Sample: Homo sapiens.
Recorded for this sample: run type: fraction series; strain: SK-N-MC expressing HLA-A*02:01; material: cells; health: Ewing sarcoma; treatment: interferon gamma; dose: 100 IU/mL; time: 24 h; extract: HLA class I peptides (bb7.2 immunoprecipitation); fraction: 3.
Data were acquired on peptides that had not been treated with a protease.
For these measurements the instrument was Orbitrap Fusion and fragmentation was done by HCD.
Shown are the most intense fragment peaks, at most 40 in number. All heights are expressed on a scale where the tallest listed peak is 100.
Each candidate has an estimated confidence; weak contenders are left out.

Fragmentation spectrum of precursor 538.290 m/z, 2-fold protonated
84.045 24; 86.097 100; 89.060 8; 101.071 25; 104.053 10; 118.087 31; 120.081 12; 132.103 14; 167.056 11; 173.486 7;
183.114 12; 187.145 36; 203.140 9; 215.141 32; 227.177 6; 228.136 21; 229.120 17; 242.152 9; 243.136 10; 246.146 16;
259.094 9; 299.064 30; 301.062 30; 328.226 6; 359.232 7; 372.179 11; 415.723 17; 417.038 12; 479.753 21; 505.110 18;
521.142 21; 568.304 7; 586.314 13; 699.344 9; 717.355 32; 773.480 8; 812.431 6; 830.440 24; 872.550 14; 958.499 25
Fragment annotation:
| m/z | ion |
|---|---|
| 118.087 | y1 |
| 246.146 | y2 |
| 359.232 | y3 |
| 215.141 | b2 |
| 328.226 | b3 |
| 586.314 | b5 |
| 717.355 | b6 |
| 830.440 | b7 |
| 958.499 | b8 |
| 228.136 | y2-18 |
| 229.120 | y2-17 |
| 568.304 | b5-18 |
| 699.344 | b6-18 |
| 812.431 | b7-18 |
| 187.145 | a2 |
| 227.177 | int(LI) |
| 242.152 | int(LQ) |
| 243.136 | int(IE) |
| 259.094 | int(EE) |
| 372.179 | int(IEE) |
| 84.045 | immonium E-18 |
| 86.097 | immonium L/I |
| 101.071 | immonium Q |
| 104.053 | immonium M |
Matches:
- TLIEEMLQV (99%)
Modifications: none; Cleavages seen: 6 of 8; Organism: Homo sapiens; Precursor neutral mass: 1074.565 Da